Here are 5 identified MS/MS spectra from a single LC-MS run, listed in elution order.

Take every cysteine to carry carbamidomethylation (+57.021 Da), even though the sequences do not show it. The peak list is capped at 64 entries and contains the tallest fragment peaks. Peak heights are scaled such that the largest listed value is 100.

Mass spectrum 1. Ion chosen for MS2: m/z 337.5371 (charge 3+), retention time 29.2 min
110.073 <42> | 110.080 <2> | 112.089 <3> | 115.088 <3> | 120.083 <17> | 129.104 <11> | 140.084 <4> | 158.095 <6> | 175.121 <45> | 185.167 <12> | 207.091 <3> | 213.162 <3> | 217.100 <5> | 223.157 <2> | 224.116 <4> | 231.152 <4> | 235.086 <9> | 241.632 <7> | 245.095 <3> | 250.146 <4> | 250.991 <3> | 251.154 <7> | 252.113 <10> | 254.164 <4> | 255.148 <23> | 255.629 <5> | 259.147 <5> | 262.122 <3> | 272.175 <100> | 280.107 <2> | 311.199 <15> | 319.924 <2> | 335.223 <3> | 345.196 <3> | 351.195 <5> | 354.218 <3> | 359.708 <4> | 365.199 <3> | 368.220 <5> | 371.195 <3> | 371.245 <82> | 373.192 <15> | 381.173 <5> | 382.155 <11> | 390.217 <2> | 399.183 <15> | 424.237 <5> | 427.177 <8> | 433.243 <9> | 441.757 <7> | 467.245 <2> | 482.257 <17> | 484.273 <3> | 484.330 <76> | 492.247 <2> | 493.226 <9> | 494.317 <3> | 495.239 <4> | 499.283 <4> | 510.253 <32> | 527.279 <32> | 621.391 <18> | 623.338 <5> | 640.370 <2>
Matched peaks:
- 110.073: immonium H
- 112.089: immonium R-NH3
- 120.083: immonium F
- 158.095: y1-NH3
- 175.121: y1
- 185.167: LV-CO internal
- 213.162: LV internal
- 223.157: HL-CO internal
- 224.116: NH-CO internal
- 251.154: HL internal
- 252.113: NH internal
- 254.164: y2-H2O
- 255.148: y2-NH3
- 255.629: b4-NH3++
- 259.147: b2-NH3
- 262.122: FN internal
- 272.175: y2
- 311.199: y5++
- 354.218: y3-NH3
- 359.708: y6-NH3++
- 365.199: NHL internal
- 368.220: y6++
- 371.245: y3
- 373.192: b3-NH3
- 390.217: b3
- 399.183: FNH internal
- 433.243: y7-NH3++
- 441.757: y7++
- 484.330: y4
- 499.283: a4
- 510.253: b4-NH3
- 527.279: b4
- 621.391: y5
- 623.338: b5-NH3
- 640.370: b5
First choice: KFNHLVPR
ID confidence: 99%
Next best: none close
Modified residues: none

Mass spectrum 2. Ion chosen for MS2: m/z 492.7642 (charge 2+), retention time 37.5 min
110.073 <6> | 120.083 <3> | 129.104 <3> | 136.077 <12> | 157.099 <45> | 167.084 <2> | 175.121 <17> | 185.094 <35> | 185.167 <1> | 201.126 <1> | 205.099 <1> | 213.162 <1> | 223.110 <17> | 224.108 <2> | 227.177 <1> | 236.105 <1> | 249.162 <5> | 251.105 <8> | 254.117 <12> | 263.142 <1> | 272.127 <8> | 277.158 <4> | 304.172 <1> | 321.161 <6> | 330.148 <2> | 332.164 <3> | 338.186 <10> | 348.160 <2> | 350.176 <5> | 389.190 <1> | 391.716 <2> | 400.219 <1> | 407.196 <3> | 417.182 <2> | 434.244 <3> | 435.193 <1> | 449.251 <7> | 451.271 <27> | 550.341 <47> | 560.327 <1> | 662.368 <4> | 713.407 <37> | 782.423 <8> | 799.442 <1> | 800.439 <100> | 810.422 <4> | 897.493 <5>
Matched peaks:
- 136.077: immonium Y
- 157.099: a2
- 167.084: b2-H2O
- 175.121: y1
- 185.094: b2
- 185.167: VL-CO internal
- 213.162: VL internal
- 223.110: SY-CO internal
- 249.162: LY-CO internal
- 251.105: SY internal
- 254.117: b3-H2O
- 263.142: YV internal
- 272.127: b3
- 277.158: LY internal
- 321.161: y2-NH3
- 330.148: PSY-H2O internal
- 332.164: SYV-H2O internal
- 338.186: y2
- 348.160: PSY internal
- 350.176: SYV internal
- 391.716: y6-H2O++
- 407.196: a4
- 417.182: b4-H2O
- 434.244: y3-NH3
- 435.193: b4
- 449.251: y7++
- 451.271: y3
- 550.341: y4
- 713.407: y5
- 782.423: y6-H2O
- 800.439: y6
- 897.493: y7
First choice: SPSYVLYR
ID confidence: 99%
Next best: none close
Modified residues: none

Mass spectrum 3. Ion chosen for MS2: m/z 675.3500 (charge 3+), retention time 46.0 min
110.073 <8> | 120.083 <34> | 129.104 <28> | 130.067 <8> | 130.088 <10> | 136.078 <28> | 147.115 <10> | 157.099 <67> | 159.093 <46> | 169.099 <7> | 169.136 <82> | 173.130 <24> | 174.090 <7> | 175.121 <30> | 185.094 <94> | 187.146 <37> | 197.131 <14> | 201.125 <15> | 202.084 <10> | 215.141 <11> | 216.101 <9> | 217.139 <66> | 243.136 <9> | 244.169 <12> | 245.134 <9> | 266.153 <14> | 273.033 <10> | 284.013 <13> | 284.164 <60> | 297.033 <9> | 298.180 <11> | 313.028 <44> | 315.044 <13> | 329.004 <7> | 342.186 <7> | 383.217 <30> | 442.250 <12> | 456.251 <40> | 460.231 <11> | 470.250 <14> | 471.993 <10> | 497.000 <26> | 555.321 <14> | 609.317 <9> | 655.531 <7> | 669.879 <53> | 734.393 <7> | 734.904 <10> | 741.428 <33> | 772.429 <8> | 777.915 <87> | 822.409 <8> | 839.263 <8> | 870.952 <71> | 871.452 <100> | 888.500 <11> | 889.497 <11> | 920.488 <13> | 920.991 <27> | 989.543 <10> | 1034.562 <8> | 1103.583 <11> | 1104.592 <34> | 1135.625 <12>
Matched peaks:
- 110.073: immonium H
- 136.078: immonium Y
- 157.099: a2
- 159.093: immonium W
- 175.121: y1
- 185.094: b2
- 266.153: b3-H2O
- 284.164: b3
- 383.217: y3
- 609.317: y5
- 669.879: y11++
- 734.393: y12++
- 777.915: y13++
- 870.952: y14++
- 871.452: y14++ isotope
- 920.488: y15++
- 920.991: y15++ isotope
First choice: SPVWSEPLYSLRPEHAR
ID confidence: 90%
Next best: none close
Modified residues: none

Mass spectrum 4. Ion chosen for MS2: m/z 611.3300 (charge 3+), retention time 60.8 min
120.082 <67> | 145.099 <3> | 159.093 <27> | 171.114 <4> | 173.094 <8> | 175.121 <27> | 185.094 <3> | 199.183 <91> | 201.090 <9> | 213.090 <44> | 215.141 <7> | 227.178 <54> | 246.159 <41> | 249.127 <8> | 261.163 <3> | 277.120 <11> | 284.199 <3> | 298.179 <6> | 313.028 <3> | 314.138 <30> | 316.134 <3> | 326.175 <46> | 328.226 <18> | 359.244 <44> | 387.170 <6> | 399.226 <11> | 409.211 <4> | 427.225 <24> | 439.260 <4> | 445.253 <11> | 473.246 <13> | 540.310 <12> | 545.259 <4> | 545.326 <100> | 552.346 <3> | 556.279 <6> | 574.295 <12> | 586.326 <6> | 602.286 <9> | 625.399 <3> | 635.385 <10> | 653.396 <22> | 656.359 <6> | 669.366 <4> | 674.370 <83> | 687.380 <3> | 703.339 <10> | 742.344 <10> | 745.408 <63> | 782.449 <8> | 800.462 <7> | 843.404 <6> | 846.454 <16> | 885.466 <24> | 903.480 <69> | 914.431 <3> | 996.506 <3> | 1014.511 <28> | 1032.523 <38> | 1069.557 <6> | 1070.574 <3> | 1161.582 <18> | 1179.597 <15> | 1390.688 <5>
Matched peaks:
- 120.082: immonium F
- 145.099: TA-CO internal
- 159.093: immonium W
- 173.094: TA internal
- 175.121: y1
- 185.094: PD-CO internal
- 199.183: a2
- 201.090: AE internal
- 213.090: PD internal
- 215.141: IT internal
- 227.178: b2
- 246.159: y2
- 249.127: FE-CO internal
- 261.163: LF internal
- 277.120: FE internal
- 314.138: TPD internal
- 316.134: EW internal
- 326.175: PDL internal
- 328.226: b3
- 359.244: y3
- 387.170: AEW internal
- 427.225: ITPD internal
- 473.246: PDLF internal
- 540.310: b5
- 545.326: y4
- 602.286: PDLFE internal
- 625.399: a6
- 635.385: b6-H2O
- 653.396: b6
- 656.359: y5-H2O
- 674.370: y5
- 745.408: y6
- 782.449: b7-H2O
- 800.462: b7
- 846.454: y7
- 885.466: y8-H2O
- 903.480: y8
- 1014.511: y9-H2O
- 1032.523: y9
- 1161.582: y10-H2O
- 1179.597: y10
- 1390.688: y12-NH3
First choice: IITPDLFEGTAEWIAR
ID confidence: 99%
Next best: none close
Modified residues: none

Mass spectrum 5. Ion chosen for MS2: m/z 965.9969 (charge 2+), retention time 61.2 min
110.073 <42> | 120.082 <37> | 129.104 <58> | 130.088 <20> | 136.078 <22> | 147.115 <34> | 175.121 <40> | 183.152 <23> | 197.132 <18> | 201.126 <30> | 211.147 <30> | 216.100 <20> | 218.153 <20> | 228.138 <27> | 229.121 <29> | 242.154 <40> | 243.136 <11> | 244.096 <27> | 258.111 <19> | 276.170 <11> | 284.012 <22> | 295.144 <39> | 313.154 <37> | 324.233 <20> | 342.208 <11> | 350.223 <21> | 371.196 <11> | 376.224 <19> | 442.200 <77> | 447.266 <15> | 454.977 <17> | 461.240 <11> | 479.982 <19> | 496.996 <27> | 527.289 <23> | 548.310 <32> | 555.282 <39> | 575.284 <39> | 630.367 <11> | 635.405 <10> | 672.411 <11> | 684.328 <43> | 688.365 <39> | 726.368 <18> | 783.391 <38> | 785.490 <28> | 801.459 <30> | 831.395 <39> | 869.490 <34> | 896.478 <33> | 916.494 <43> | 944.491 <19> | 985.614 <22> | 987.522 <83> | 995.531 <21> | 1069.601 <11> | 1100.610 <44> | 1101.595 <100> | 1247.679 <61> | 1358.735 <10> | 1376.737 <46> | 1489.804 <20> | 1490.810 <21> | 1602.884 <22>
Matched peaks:
- 120.082: immonium F
- 129.104: y1-H2O
- 130.088: y1-NH3
- 147.115: y1
- 201.126: y2-NH3
- 216.100: SQ internal
- 218.153: y2
- 228.138: LN internal
- 229.121: DI internal
- 243.136: EL internal
- 244.096: QD internal
- 258.111: QE internal
- 295.144: b3-H2O
- 313.154: b3
- 342.208: DIL internal
- 371.196: QEL internal
- 442.200: b4
- 461.240: y4
- 527.289: a5
- 555.282: b5
- 575.284: y5
- 684.328: b6
- 688.365: y6
- 801.459: y7
- 831.395: b7
- 916.494: y8
- 944.491: b8
- 987.522: y9
- 1100.610: y10
- 1247.679: y11
- 1358.735: y12-H2O
- 1376.737: y12
- 1489.804: y13
- 1490.810: y13 isotope
First choice: PSQELEFIADILNQDAK
ID confidence: 99%
Next best: none close
Modified residues: none

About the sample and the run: Sample organism: Homo sapiens. Peptide fragmentation: HCD.